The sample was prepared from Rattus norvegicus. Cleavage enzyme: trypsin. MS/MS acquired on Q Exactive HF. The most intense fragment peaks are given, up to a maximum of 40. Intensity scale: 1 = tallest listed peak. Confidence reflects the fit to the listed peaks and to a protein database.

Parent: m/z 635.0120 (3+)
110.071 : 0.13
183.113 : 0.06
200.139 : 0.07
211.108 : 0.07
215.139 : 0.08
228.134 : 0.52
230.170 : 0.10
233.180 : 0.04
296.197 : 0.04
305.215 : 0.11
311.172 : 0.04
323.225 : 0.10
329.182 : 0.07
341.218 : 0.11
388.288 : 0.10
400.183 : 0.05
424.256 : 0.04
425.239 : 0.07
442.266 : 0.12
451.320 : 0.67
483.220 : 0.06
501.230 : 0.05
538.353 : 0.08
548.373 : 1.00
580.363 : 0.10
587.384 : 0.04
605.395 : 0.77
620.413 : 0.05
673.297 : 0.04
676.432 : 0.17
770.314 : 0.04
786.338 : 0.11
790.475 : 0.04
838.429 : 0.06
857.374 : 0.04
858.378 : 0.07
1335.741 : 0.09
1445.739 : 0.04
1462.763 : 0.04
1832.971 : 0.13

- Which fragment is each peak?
  451.320 y1+ +K(tmtpro), 548.373 y2+ +P, 605.395 y3+ +G, 676.432 y4+ +A, 790.475 y5+ +N, 228.134 b2+ +LN, 341.218 b3+ +I, 442.266 b4+ +T, 587.384 y3-H2O+, 211.108 b2-NH3+, 424.256 b4-H2O+, 425.239 b4-NH3+, 200.139 a2+, 215.139 IT internal, 311.172 NIT-H2O internal, 329.182 NIT internal, 400.183 PSSGA internal, 501.230 PSSGAT internal, 305.215 tag ion

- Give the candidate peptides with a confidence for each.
  - LNITPSSGATGNNAGPK(tmtpro) (99%)